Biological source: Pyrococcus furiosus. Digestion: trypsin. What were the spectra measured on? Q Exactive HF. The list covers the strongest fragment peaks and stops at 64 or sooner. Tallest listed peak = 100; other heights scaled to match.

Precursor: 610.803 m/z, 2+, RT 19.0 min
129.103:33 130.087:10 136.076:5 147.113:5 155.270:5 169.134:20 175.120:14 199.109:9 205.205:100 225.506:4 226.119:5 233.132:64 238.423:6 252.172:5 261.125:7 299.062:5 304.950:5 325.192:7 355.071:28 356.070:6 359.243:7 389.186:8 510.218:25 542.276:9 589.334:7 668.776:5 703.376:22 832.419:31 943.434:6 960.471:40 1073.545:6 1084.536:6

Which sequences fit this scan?
M[Oxidation]LQENTEAIR
Confidence: 99%

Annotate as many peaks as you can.
y1 175.120 | y3 359.243 | y5 589.334 | y6 703.376 | y7 832.419 | y8 960.471 | y9 1073.545 | b2 261.125 | b3 389.186 | y8-NH3 943.434 | a2 233.132

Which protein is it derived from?
Phosphoenolpyruvate synthase (ppsA, P42850), residues 107 to 116.

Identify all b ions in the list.
b2 and b3.